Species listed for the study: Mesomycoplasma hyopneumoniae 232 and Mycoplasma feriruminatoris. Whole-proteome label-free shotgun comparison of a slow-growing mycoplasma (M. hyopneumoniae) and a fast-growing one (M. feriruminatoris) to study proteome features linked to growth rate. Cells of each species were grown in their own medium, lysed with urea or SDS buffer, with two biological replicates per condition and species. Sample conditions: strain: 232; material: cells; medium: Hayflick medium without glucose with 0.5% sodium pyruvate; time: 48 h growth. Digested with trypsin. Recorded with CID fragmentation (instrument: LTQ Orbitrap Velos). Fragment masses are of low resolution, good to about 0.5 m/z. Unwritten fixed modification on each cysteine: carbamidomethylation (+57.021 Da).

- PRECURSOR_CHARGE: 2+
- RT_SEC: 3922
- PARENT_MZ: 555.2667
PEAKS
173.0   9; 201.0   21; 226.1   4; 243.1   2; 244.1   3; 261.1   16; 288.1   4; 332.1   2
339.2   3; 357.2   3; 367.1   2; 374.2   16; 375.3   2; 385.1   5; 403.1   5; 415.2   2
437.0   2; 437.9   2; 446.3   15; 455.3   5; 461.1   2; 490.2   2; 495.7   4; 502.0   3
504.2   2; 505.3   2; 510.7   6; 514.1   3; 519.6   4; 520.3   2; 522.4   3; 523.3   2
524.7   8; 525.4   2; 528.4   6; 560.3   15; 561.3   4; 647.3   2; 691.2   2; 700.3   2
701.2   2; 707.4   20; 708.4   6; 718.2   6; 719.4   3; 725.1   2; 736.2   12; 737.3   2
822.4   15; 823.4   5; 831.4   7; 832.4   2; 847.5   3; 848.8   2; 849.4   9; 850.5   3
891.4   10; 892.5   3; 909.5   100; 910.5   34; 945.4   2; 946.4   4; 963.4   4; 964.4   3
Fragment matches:
  261.1 y2
  374.2 y3
  560.3 y4
  707.4 y5
  822.4 y6
  909.5 y7
  455.3 y7²⁺
  201.0 b2
  288.1 b3
  403.1 b4
  736.2 b6
  849.4 b7
  963.4 b8
  243.1 y2-H2O
  244.1 y2-NH3
  357.2 y3-NH3
  891.4 y7-H2O
  446.3 y7-H2O²⁺
  385.1 b4-H2O
  718.2 b6-H2O
  831.4 b7-H2O
  945.4 b8-H2O
  946.4 b8-NH3
  173.0 a2
  375.3 y3+i
  561.3 y4+i
  708.4 y5+i
  719.4 b6-H2O+i
  737.3 b6+i
  823.4 y6+i
  832.4 b7-H2O+i
  850.5 b7+i
  892.5 y7-H2O+i
  910.5 y7+i
  964.4 b8+i
Proposed sequence: AESDFWINK (confidence 99%)
Modified residues: none
Theoretical neutral mass: 1108.5189 Da
Error: -0.1 ppm
Intensity explained: 82%
Bond coverage: 7 of 8
Protein match: FMN-dependent NADH:quinone oxidoreductase (azoR, Q600K1)
Residues: 67-75
Order not fixed by the main ion series: A1-E2